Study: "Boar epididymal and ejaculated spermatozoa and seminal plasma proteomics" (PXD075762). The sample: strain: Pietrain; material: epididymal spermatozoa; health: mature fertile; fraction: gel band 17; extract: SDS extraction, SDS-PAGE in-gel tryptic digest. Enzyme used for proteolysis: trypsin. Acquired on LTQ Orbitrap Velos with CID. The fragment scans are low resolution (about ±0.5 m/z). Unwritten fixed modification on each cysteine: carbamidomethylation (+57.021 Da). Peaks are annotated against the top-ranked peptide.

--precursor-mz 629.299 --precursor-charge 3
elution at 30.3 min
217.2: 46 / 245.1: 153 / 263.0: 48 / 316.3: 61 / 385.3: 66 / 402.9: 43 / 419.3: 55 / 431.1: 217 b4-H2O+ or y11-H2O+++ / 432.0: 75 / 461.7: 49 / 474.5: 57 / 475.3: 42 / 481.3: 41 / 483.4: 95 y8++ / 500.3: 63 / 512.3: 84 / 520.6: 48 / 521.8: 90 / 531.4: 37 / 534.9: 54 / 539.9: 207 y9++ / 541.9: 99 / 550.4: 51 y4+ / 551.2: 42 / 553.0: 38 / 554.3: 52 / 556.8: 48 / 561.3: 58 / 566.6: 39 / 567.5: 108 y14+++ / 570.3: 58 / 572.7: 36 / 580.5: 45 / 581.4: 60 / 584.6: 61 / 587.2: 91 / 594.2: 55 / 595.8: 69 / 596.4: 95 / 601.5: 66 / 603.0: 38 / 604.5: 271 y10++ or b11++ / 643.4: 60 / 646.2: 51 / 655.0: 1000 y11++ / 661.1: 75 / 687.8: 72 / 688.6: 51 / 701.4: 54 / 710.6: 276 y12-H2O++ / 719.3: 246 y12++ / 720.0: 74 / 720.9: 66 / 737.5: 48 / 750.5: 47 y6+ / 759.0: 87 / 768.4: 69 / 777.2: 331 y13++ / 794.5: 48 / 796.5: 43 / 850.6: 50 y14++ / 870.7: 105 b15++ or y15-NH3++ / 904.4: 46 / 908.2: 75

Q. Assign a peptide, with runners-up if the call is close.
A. EGFDETEIQSAEKM(ox)KK [99%]

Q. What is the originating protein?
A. Polycystin-2-like protein 2 (PKD2L2, I3LK18), residues 552 to 567 (shared; other genes: 1).

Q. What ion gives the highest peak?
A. m/z 655.0: y11++, the last 11 residues (TEIQSAEKMKK), charge 2+.

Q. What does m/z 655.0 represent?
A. m/z 655.0 corresponds to y11++, i.e. the last 11 residues (TEIQSAEKMKK), charge 2+.

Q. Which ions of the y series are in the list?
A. y4, y6, y8, y9, y11, y12, y13 and y14.